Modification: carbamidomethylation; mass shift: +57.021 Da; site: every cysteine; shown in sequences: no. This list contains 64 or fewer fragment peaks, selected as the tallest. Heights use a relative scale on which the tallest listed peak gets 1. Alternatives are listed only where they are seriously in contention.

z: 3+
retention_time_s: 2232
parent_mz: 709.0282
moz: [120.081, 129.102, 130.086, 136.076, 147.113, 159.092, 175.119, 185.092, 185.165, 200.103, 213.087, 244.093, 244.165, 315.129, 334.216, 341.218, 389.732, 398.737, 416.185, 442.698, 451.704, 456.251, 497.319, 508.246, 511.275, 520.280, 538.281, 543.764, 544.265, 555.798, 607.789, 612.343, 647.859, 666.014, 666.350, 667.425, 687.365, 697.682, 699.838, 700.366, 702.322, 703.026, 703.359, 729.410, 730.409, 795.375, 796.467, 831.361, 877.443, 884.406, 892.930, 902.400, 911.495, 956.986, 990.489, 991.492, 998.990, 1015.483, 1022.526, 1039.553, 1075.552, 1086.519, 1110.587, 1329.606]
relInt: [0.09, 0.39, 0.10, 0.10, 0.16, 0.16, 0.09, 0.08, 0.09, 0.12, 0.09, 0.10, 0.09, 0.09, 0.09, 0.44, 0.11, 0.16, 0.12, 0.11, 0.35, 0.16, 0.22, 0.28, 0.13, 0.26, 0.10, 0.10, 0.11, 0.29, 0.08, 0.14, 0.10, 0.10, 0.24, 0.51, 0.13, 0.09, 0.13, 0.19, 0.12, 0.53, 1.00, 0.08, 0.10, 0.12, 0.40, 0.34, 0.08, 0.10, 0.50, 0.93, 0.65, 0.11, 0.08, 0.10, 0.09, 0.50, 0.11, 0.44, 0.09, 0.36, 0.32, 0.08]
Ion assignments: 147.113 = y1 | 244.165 = y2 | 341.218 = y3 | 497.319 = y4 | 667.425 = y6 | 334.216 = y6 2+ | 796.467 = y7 | 398.737 = y7 2+ | 911.495 = y8 | 456.251 = y8 2+ | 1039.553 = y9 | 520.280 = y9 2+ | 1110.587 = y10 | 555.798 = y10 2+ | 612.343 = y11 2+ | 647.859 = y12 2+ | 666.014 = y17 3+ | 702.322 = b5 | 831.361 = b6 | 416.185 = b6 2+ | 902.400 = b7 | 451.704 = b7 2+ | 1015.483 = b8 | 508.246 = b8 2+ | 1086.519 = b9 | 543.764 = b9 2+ | 607.789 = b10 2+ | 1329.606 = b11 | 892.930 = b15 2+ | 129.102 = y1-H2O | 130.086 = y1-NH3 | 389.732 = y7-H2O 2+ | 1022.526 = y9-NH3 | 511.275 = y9-H2O 2+ | 442.698 = b7-H2O 2+ | 703.026 = prec-H2O 3+ | 200.103 = int(AQ) | 244.093 = int(QD) | 315.129 = int(AQD) | 159.092 = Imm-W | 544.265 = b9 2+ iso1 | 666.350 = y17 3+ iso1 | 703.359 = prec-H2O 3+ iso1
Potential peptides:
* ERETWEALAQDEGLRPPK | 0.99
Modifications: none; Formula: C92H145N27O31; Monoisotopic mass: 2124.0600 Da; Intensity explained: 84%; Precursor neutral mass: 2124.063 Da; Residues whose order the peaks leave open: R2-W5, G13-L14

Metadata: Conditions of this sample: run type: standard. Fragmented using HCD. Origin: chemical peptide synthesis.